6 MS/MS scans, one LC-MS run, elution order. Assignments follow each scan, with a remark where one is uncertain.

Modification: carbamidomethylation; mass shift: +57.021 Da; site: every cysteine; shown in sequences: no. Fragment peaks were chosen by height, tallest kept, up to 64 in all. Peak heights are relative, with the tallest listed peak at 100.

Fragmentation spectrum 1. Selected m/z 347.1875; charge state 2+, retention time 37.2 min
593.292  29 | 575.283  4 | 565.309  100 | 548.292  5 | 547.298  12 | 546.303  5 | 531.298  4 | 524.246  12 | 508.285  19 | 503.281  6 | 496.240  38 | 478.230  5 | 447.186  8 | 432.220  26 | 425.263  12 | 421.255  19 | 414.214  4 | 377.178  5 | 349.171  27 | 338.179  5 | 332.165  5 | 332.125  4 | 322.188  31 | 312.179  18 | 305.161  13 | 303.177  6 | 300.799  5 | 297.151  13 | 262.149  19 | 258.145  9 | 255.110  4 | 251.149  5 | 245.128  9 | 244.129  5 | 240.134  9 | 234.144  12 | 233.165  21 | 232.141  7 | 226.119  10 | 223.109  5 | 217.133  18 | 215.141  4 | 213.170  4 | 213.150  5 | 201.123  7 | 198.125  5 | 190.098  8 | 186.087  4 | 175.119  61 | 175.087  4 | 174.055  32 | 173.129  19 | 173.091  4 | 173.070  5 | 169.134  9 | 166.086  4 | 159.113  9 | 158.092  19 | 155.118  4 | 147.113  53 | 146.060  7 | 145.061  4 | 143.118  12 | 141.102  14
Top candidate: GAGSVFR (0.85)
Chemical formula: C30H48N10O9
Calculated mass: 692.3606 Da
Observed mass: 692.360 Da
Fragment ions:
593.292  29 ? | 575.283  4 ? | 565.309  100 y5 | 548.292  5 ? | 547.298  12 y5-H2O | 546.303  5 ? | 531.298  4 ? | 524.246  12 ? | 508.285  19 y4 | 503.281  6 ? | 496.240  38 ? | 478.230  5 ? | 447.186  8 ? | 432.220  26 ? | 425.263  12 ? | 421.255  19 y3 | 414.214  4 ? | 377.178  5 ? | 349.171  27 ? | 338.179  5 parent-H2O^2 | 332.165  5 ? | 332.125  4 ? | 322.188  31 y2 | 312.179  18 ? | 305.161  13 y2-NH3 | 303.177  6 ? | 300.799  5 ? | 297.151  13 ? | 262.149  19 ? | 258.145  9 ? | 255.110  4 b4-H2O | 251.149  5 ? | 245.128  9 ? | 244.129  5 internal-GSV | 240.134  9 ? | 234.144  12 ? | 233.165  21 ? | 232.141  7 ? | 226.119  10 internal-GSV-H2O | 223.109  5 ? | 217.133  18 ? | 215.141  4 ? | 213.170  4 ? | 213.150  5 ? | 201.123  7 ? | 198.125  5 ? | 190.098  8 ? | 186.087  4 b3 | 175.119  61 y1 | 175.087  4 ? | 174.055  32 ? | 173.129  19 ? | 173.091  4 ? | 173.070  5 ? | 169.134  9 ? | 166.086  4 ? | 159.113  9 ? | 158.092  19 a3 | 155.118  4 ? | 147.113  53 ? | 146.060  7 ? | 145.061  4 ? | 143.118  12 ? | 141.102  14 ?

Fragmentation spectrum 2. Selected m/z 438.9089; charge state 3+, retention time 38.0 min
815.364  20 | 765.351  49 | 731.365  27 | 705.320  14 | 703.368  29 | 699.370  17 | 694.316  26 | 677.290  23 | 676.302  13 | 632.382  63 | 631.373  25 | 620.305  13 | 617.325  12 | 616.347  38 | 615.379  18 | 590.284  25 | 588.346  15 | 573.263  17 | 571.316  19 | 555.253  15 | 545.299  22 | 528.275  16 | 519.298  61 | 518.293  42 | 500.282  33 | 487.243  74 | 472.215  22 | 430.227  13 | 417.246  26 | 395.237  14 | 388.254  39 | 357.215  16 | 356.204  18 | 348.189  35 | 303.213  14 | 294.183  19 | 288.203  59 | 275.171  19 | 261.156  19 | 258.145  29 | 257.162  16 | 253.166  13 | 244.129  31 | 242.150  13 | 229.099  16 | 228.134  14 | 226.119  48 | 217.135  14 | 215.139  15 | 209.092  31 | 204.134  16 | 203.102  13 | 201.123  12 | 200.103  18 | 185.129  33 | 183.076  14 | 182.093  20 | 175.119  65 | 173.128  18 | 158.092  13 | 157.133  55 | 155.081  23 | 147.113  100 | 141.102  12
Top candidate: LRTEAQAQELR (0.98)
Chemical formula: C54H95N19O19
Calculated mass: 1313.7052 Da
Taxon: Rattus norvegicus
Observed mass: 1313.705 Da
Fragment ions:
815.364  20 ? | 765.351  49 ? | 731.365  27 ? | 705.320  14 ? | 703.368  29 ? | 699.370  17 b6 | 694.316  26 ? | 677.290  23 ? | 676.302  13 ? | 632.382  63 ? | 631.373  25 ? | 620.305  13 ? | 617.325  12 ? | 616.347  38 y5 | 615.379  18 ? | 590.284  25 ? | 588.346  15 ? | 573.263  17 ? | 571.316  19 b5 | 555.253  15 ? | 545.299  22 y4 | 528.275  16 y4-NH3 | 519.298  61 ? | 518.293  42 ? | 500.282  33 b4 | 487.243  74 ? | 472.215  22 ? | 430.227  13 ? | 417.246  26 y3 | 395.237  14 ? | 388.254  39 ? | 357.215  16 ? | 356.204  18 ? | 348.189  35 ? | 303.213  14 ? | 294.183  19 ? | 288.203  59 y2 | 275.171  19 ? | 261.156  19 ? | 258.145  29 ? | 257.162  16 ? | 253.166  13 b2-NH3 | 244.129  31 ? | 242.150  13 ? | 229.099  16 ? | 228.134  14 ? | 226.119  48 ? | 217.135  14 ? | 215.139  15 ? | 209.092  31 ? | 204.134  16 ? | 203.102  13 ? | 201.123  12 ? | 200.103  18 ? | 185.129  33 ? | 183.076  14 ? | 182.093  20 ? | 175.119  65 y1 | 173.128  18 ? | 158.092  13 y1-NH3 | 157.133  55 ? | 155.081  23 ? | 147.113  100 ? | 141.102  12 ?

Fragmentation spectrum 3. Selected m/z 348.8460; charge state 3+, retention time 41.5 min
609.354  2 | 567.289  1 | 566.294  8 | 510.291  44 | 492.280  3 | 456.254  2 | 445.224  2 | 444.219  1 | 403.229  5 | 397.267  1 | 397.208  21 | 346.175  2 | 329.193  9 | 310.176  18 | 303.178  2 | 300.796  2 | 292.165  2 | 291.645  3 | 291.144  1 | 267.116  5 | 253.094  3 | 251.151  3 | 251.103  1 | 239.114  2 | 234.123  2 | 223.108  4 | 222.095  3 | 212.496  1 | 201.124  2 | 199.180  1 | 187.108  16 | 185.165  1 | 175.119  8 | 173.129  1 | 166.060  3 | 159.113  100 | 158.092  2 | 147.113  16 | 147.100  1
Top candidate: no reliable match
Observed mass: 1043.516 Da

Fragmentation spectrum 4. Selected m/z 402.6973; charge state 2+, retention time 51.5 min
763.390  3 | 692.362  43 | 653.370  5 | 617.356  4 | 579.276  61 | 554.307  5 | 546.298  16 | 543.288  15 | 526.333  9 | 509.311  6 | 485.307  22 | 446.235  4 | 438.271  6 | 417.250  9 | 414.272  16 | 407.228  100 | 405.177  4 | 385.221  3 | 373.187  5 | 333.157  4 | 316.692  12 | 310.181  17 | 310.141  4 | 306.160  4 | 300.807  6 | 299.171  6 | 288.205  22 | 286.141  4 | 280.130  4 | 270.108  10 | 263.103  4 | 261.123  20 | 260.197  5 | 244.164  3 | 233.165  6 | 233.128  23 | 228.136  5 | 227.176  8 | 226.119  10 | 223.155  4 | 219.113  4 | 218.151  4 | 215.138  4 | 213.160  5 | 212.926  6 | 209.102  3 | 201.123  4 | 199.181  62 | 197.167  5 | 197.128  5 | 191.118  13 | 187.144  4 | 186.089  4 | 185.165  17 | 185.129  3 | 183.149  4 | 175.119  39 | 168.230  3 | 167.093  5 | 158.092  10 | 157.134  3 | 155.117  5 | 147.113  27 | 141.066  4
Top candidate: not identified
Observed mass: 803.380 Da

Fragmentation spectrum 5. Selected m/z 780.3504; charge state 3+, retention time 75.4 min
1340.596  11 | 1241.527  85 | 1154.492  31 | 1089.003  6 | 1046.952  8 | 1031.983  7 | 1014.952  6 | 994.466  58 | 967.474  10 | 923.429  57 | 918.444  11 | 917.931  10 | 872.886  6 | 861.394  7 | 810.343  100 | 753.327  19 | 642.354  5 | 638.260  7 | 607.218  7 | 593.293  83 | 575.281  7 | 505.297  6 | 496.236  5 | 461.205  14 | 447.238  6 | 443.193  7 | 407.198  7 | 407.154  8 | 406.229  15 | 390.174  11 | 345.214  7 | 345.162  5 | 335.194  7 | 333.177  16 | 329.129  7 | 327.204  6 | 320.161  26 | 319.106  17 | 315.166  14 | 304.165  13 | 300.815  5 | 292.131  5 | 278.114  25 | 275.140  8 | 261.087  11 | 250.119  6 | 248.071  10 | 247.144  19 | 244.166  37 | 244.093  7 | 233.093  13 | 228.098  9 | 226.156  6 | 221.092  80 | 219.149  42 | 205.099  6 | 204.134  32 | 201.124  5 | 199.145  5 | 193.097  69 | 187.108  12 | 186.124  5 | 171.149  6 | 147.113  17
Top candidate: VFGYQSMDEDHQM(+15.99)LHVASTK (0.60); alternatively VFGYQSM(+15.99)DEDHQMLHVASTK (0.30)
The doubt is over which residue is modified.
Taxon: Rattus norvegicus
Observed mass: 2338.029 Da
Fragment ions (top candidate):
1340.596  11 ? | 1241.527  85 ? | 1154.492  31 ? | 1089.003  6 ? | 1046.952  8 y18^2 | 1031.983  7 ? | 1014.952  6 y18-CH4SO^2 | 994.466  58 ? | 967.474  10 ? | 923.429  57 ? | 918.444  11 ? | 917.931  10 ? | 872.886  6 y15^2 | 861.394  7 ? | 810.343  100 ? | 753.327  19 ? | 642.354  5 y6 | 638.260  7 ? | 607.218  7 ? | 593.293  83 ? | 575.281  7 ? | 505.297  6 y5 | 496.236  5 ? | 461.205  14 ? | 447.238  6 ? | 443.193  7 ? | 407.198  7 ? | 407.154  8 ? | 406.229  15 y4 | 390.174  11 ? | 345.214  7 ? | 345.162  5 ? | 335.194  7 y3 | 333.177  16 ? | 329.129  7 ? | 327.204  6 ? | 320.161  26 ? | 319.106  17 ? | 315.166  14 ? | 304.165  13 b3 | 300.815  5 ? | 292.131  5 ? | 278.114  25 ? | 275.140  8 ? | 261.087  11 ? | 250.119  6 ? | 248.071  10 ? | 247.144  19 b2 | 244.166  37 ? | 244.093  7 ? | 233.093  13 ? | 228.098  9 ? | 226.156  6 ? | 221.092  80 ? | 219.149  42 a2 | 205.099  6 ? | 204.134  32 ? | 201.124  5 ? | 199.145  5 ? | 193.097  69 ? | 187.108  12 ? | 186.124  5 ? | 171.149  6 ? | 147.113  17 y1
Probably mixed in: GYVSCALGCPYEGK (2+), giving y2 204.134, b2 221.092, b3 320.161, y3 333.177, y4 496.236, y5 593.293, b6 638.260, y6 753.327, y7 810.343, y8 923.429, y9 994.466, y10 1154.492, y11 1241.527, y12 1340.596

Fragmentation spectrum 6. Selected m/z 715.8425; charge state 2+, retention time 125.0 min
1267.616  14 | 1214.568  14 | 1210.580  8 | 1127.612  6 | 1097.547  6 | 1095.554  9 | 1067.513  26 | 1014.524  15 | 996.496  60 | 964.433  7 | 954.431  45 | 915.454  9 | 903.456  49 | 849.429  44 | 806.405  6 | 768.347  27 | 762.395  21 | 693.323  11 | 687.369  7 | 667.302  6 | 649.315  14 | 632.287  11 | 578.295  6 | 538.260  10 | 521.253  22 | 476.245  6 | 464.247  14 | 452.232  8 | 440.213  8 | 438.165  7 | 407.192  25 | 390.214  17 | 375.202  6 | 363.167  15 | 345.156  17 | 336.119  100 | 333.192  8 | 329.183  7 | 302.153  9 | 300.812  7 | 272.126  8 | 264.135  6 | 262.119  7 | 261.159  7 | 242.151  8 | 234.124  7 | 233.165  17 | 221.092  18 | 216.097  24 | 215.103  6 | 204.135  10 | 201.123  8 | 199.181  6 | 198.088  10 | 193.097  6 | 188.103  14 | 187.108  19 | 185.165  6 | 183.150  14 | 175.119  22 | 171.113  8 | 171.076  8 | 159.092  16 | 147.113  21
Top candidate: YGDVFSLQMGWK (0.90)
Chemical formula: C67H95N15O18S
Calculated mass: 1429.6700 Da
Observed mass: 1429.670 Da
Fragment ions:
1267.616  14 y11 | 1214.568  14 ? | 1210.580  8 y10 | 1127.612  6 ? | 1097.547  6 ? | 1095.554  9 y9 | 1067.513  26 ? | 1014.524  15 ? | 996.496  60 y8 | 964.433  7 ? | 954.431  45 ? | 915.454  9 ? | 903.456  49 ? | 849.429  44 y7 | 806.405  6 ? | 768.347  27 ? | 762.395  21 y6 | 693.323  11 ? | 687.369  7 ? | 667.302  6 ? | 649.315  14 y5 | 632.287  11 y5-NH3 | 578.295  6 ? | 538.260  10 ? | 521.253  22 y4 | 476.245  6 ? | 464.247  14 ? | 452.232  8 ? | 440.213  8 ? | 438.165  7 ? | 407.192  25 ? | 390.214  17 y3 | 375.202  6 ? | 363.167  15 ? | 345.156  17 ? | 336.119  100 b3 | 333.192  8 y2 | 329.183  7 internal-SLQ | 302.153  9 ? | 300.812  7 ? | 272.126  8 internal-GDV | 264.135  6 ? | 262.119  7 ? | 261.159  7 ? | 242.151  8 ? | 234.124  7 ? | 233.165  17 ? | 221.092  18 b2 | 216.097  24 ? | 215.103  6 ? | 204.135  10 ? | 201.123  8 ? | 199.181  6 ? | 198.088  10 ? | 193.097  6 a2 | 188.103  14 ? | 187.108  19 ? | 185.165  6 ? | 183.150  14 ? | 175.119  22 ? | 171.113  8 ? | 171.076  8 ? | 159.092  16 W immonium | 147.113  21 y1
Probably mixed in: MGLINKEEVLLPLDNPYGK (3+), giving y2 204.135, b3 302.153, y4 464.247, y5 578.295, y6 693.323, y7 806.405, y8 903.456, b8 915.454, b9 1014.524, b10 1127.612

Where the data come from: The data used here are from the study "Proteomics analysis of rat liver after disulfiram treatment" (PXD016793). Sample organism: Rattus norvegicus. Experimental condition: strain: Sprague-Dawley; material: liver; treatment: disulfiram; dose: 100 mg/kg body weight; medium: standard diet; time: 12 weeks. The proteins were cleaved with trypsin. The fragmentation method was HCD, and the measurements were made on Q Exactive.